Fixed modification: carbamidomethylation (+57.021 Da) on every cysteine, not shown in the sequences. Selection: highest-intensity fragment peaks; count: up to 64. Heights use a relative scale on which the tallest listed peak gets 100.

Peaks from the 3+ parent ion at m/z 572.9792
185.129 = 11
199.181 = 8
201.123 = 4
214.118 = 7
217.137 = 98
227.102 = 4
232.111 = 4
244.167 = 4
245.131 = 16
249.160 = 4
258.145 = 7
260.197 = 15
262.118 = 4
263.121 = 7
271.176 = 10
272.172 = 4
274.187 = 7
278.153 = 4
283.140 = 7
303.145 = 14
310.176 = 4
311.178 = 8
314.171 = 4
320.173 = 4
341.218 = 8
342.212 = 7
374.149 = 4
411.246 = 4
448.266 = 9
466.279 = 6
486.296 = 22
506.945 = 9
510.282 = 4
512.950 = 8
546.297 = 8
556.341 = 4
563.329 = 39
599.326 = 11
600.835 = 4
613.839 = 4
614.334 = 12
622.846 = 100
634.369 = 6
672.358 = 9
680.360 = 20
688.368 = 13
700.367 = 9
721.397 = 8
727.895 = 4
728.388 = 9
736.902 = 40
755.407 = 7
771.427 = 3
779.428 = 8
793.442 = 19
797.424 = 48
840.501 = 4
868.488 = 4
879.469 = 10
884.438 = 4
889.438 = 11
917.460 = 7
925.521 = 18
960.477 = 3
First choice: MLLDYRKPTSTHVR
Est. probability: 99%
Runners-up: none
Share of listed intensity explained: 55%
From protein: GTP-binding protein (LMXM_08_29_2200, E9ALK3)
Protein's organism: Leishmania mexicana
Order not fixed by the main ion series: Y5-R6, S10-T11, V13-R14
Explained peaks: a2 217.137; b2 245.131; y2 274.187; int YR 320.173; y3 411.246; int YRK 448.266; y5 599.326; y10-H2O^2 613.839; y10-NH3^2 614.334; y10^2 622.846; y11^2 680.360; y6 700.367; y12-H2O^2 727.895; y12-NH3^2 728.388; y12^2 736.902; y13^2 793.442; y7 797.424; y8 925.521

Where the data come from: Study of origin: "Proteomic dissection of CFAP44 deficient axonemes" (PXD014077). Organism of origin: Leishmania mexicana MHOM/GT/2001/U1103. Experimental condition: strain: MHOM/GT/2001/U1103 Cas9 T7; material: flagellar skeletons (axonemes) of promastigotes; genotype: parental (Cas9 T7); extract: detergent- and salt-insoluble flagellar skeleton fraction. The digest was prepared with trypsin. Measured on Q Exactive (HCD).